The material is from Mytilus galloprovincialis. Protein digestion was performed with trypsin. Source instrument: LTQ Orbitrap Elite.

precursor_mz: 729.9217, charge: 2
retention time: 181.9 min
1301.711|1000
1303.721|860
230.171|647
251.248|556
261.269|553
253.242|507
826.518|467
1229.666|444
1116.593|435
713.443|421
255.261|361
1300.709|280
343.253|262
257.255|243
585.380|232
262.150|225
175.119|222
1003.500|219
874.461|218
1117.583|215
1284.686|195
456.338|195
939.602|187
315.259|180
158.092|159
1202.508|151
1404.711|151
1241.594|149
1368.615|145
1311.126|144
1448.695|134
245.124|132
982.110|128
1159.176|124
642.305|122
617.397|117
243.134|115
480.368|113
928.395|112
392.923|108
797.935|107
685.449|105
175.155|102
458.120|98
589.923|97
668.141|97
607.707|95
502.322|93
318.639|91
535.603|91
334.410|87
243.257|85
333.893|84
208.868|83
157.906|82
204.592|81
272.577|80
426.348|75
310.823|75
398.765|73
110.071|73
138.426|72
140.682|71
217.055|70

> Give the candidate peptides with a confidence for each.
[TMT6plex]-ILEQLLEESR (99%)

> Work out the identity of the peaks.
175.119: y1; 262.150: y2; 874.461: y7; 1003.500: y8; 1116.593: y9; 343.253: b1; 456.338: b2; 585.380: b3; 713.443: b4; 826.518: b5; 939.602: b6; 158.092: y1-NH3; 245.124: y2-NH3; 315.259: a1; 230.171: whole tag

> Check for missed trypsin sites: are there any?
None.

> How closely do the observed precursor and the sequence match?
Calculated m/z: 729.9219; error: -0.3 ppm.

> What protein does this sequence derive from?
Cilia- and flagella-associated protein 53 (MGAL_10B045798, A0A8B6BL13), residues 457 to 466 (shared; other genes: 1).